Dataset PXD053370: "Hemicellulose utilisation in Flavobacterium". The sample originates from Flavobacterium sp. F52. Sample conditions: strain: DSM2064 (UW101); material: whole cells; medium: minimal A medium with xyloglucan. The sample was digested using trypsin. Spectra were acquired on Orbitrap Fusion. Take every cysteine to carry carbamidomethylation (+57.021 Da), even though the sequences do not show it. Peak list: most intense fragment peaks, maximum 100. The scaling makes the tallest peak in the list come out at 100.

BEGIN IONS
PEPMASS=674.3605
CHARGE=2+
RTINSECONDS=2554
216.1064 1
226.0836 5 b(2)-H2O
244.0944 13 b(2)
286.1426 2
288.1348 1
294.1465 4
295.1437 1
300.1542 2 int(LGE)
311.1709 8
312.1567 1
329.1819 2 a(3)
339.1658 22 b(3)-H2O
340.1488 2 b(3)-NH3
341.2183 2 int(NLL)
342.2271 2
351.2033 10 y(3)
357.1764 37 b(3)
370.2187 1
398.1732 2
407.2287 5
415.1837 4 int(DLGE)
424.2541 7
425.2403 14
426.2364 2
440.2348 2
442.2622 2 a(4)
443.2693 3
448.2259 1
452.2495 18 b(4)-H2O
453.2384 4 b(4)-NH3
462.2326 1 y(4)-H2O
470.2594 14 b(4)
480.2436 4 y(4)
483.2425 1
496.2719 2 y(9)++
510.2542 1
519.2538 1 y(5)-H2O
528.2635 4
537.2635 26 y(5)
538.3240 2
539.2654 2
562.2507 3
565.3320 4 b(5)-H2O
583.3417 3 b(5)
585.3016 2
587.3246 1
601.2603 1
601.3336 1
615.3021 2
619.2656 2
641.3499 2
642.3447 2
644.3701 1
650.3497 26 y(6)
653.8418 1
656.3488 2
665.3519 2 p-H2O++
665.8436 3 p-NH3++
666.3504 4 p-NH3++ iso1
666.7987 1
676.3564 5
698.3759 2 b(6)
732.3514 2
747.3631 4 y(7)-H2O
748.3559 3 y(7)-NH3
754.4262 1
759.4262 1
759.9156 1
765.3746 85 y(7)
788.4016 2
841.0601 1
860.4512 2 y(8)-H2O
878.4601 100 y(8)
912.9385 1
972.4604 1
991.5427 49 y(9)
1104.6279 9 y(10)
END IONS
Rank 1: ENLLIDLGEFGK - high, 99%
Modified residues: none; Chemical formula: C61H98N14O20; Calculated mass: 1346.7082 Da; Intensity explained: 82%; Backbone bonds with an ion: 8 of 11; Neutral mass: 1346.706 Da; Order not fixed by the main ion series: E1-N2, F10-K12